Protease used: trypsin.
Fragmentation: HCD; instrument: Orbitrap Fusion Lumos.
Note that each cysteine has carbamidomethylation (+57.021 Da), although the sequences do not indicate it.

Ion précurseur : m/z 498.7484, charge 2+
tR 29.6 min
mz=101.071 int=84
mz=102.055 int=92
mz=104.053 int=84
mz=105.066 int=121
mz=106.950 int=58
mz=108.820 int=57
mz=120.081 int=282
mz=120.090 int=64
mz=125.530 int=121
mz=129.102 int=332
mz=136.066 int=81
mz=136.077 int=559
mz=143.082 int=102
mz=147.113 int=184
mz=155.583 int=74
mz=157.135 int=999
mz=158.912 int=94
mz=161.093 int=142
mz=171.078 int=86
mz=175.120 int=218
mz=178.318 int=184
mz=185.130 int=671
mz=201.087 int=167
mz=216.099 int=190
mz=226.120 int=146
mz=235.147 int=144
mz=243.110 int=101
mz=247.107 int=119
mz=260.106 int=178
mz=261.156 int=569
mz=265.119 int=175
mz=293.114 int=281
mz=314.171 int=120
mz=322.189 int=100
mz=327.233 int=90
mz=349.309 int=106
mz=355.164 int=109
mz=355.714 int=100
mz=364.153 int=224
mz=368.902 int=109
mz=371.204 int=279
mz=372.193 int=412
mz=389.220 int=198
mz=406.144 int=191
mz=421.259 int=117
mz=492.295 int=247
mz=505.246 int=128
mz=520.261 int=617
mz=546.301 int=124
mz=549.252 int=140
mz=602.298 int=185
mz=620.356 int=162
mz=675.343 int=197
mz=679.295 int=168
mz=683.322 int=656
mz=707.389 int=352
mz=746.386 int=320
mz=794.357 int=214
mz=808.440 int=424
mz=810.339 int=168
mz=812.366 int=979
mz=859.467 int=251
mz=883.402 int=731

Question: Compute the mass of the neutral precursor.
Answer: By the relation M = (m/z − 1.00728) × 2, M is 995.482 Da.

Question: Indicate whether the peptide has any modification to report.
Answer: Modifications to report: none.

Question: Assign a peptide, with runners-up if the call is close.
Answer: LAEYMQNK
Confidence: firm, 99%

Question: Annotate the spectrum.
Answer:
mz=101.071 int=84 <Imm-Q>
mz=102.055 int=92 <Imm-E>
mz=104.053 int=84 <Imm-M>
mz=105.066 int=121 <unassigned>
mz=106.950 int=58 <unassigned>
mz=108.820 int=57 <unassigned>
mz=120.081 int=282 <unassigned>
mz=120.090 int=64 <unassigned>
mz=125.530 int=121 <unassigned>
mz=129.102 int=332 <y(1)-H2O>
mz=136.066 int=81 <unassigned>
mz=136.077 int=559 <Imm-Y>
mz=143.082 int=102 <unassigned>
mz=147.113 int=184 <y(1)>
mz=155.583 int=74 <unassigned>
mz=157.135 int=999 <a(2)>
mz=158.912 int=94 <unassigned>
mz=161.093 int=142 <unassigned>
mz=171.078 int=86 <unassigned>
mz=175.120 int=218 <unassigned>
mz=178.318 int=184 <unassigned>
mz=185.130 int=671 <b(2)>
mz=201.087 int=167 <internal AE>
mz=216.099 int=190 <unassigned>
mz=226.120 int=146 <unassigned>
mz=235.147 int=144 <unassigned>
mz=243.110 int=101 <internal QN>
mz=247.107 int=119 <unassigned>
mz=260.106 int=178 <internal MQ>
mz=261.156 int=569 <y(2)>
mz=265.119 int=175 <internal EY-CO>
mz=293.114 int=281 <internal EY>
mz=314.171 int=120 <b(3)>
mz=322.189 int=100 <unassigned>
mz=327.233 int=90 <unassigned>
mz=349.309 int=106 <unassigned>
mz=355.164 int=109 <unassigned>
mz=355.714 int=100 <unassigned>
mz=364.153 int=224 <internal AEY>
mz=368.902 int=109 <unassigned>
mz=371.204 int=279 <y(3)-H2O>
mz=372.193 int=412 <y(3)-NH3>
mz=389.220 int=198 <y(3)>
mz=406.144 int=191 <unassigned>
mz=421.259 int=117 <unassigned>
mz=492.295 int=247 <unassigned>
mz=505.246 int=128 <unassigned>
mz=520.261 int=617 <y(4)>
mz=546.301 int=124 <unassigned>
mz=549.252 int=140 <unassigned>
mz=602.298 int=185 <unassigned>
mz=620.356 int=162 <unassigned>
mz=675.343 int=197 <unassigned>
mz=679.295 int=168 <unassigned>
mz=683.322 int=656 <y(5)>
mz=707.389 int=352 <unassigned>
mz=746.386 int=320 <unassigned>
mz=794.357 int=214 <y(6)-H2O>
mz=808.440 int=424 <unassigned>
mz=810.339 int=168 <unassigned>
mz=812.366 int=979 <y(6)>
mz=859.467 int=251 <unassigned>
mz=883.402 int=731 <y(7)>

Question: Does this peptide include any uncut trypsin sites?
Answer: Missed sites: 0.

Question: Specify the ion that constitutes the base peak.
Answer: Assignment for m/z 157.135: a(2), i.e. the first 2 residues (LA), charge 1+, minus CO.

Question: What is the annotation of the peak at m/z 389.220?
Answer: The ion y(3) gives the peak at m/z 389.220; it corresponds to the last 3 residues (QNK), charge 1+.